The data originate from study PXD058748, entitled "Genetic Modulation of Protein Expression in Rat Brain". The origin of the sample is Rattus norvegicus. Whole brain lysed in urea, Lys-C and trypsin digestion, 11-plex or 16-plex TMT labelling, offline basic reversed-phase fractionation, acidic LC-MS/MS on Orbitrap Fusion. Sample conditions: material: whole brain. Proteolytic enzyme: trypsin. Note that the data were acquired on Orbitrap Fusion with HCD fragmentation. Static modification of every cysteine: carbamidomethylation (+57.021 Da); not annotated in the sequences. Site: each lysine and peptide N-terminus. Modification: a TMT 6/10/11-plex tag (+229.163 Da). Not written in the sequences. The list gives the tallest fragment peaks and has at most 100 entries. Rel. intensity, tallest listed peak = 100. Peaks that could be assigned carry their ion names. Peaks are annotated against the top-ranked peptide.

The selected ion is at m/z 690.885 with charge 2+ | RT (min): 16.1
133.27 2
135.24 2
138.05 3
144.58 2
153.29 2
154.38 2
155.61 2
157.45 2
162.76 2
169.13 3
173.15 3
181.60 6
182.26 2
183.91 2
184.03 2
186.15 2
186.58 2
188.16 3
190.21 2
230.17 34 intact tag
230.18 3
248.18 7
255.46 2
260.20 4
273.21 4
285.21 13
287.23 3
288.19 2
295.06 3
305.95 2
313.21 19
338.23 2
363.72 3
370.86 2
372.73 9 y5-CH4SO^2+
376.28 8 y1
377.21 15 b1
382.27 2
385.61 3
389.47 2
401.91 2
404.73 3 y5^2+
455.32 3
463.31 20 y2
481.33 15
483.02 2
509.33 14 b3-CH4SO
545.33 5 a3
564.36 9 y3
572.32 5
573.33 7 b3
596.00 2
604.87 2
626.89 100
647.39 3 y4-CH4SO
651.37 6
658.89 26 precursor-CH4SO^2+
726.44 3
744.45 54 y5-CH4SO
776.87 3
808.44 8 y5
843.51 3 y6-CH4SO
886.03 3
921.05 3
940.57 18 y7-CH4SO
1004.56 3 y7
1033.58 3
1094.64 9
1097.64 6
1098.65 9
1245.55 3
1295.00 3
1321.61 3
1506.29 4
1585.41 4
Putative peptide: M[Oxidation]PVPM[Oxidation]TSK
How sure: 90%
Modifications: oxidation on M1 and oxidation on M5
Formula: C54[13C]8H107N11[15N]2O17S2
Calculated mass: 1379.7558 Da
Intensity explained: 43%
Bond coverage: 5 of 7
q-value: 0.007
Source protein: Enhancer trap locus 4 (Etl4, A0A8I6GEH8)
Residues: 1797-1804
Protein's organism: Rattus norvegicus